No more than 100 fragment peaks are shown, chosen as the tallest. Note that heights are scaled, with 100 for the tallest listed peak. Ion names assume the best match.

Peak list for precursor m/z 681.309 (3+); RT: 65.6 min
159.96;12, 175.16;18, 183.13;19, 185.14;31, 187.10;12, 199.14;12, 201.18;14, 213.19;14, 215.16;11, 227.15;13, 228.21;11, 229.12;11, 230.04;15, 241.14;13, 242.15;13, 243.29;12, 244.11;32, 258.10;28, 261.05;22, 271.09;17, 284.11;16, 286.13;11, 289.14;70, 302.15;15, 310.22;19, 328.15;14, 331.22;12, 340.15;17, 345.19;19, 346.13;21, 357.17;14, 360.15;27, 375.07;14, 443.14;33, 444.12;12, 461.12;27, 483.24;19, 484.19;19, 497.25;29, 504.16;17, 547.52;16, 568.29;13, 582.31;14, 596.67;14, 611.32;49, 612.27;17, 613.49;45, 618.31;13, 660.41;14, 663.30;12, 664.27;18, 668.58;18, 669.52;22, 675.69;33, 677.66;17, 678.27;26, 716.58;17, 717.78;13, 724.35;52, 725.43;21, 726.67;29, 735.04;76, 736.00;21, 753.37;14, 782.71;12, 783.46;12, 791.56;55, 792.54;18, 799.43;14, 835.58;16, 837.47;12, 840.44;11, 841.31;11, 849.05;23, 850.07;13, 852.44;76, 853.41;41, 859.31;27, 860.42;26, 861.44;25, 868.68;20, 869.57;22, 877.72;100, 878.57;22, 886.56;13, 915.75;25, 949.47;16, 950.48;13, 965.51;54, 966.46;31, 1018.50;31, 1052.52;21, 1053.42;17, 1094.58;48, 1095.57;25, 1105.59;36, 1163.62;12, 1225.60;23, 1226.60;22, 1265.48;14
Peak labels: 175.16 y1 +R | 289.14 y2 +N | 360.15 y3 +A | 497.25 y4 +H | 611.32 y5 +N | 724.35 y6 +L | 852.44 y7 +Q | 965.51 y8 +I | 483.24 y8++ | 1094.58 y9 +E | 1225.60 y10 +M | 613.49 y10++ | 678.27 y11++ +E | 735.04 y12++ +N | 791.56 y13++ +L | 849.05 y14++ +D | 159.96 b1 +(fo)-M | 346.13 b3 +EG | 461.12 b4 +D | 716.58 b12++ | 443.14 b4-H2O | 261.05 a2 | 271.09 b2-H2O or y2-H2O | 877.72 y15++ or b15++ | 444.12 b4-H2O iso1 | 612.27 y5 iso1 | 725.43 y6 iso1 | 853.41 y7 iso1 | 966.46 y8 iso1 | 1095.57 y9 iso1 | 1226.60 y10 iso1
Suggested sequence: (fo)-MEGDLNEMEIQLNHANR
Estimated probability: 0.45
Precursor neutral mass: 2040.905 Da

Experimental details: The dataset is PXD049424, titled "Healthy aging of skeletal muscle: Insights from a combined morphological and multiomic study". Derived from Homo sapiens. The protein sample was treated with trypsin for digestion. Measured on Orbitrap Fusion Lumos (HCD). Fragments were measured at unit resolution, so match them within 0.5 m/z.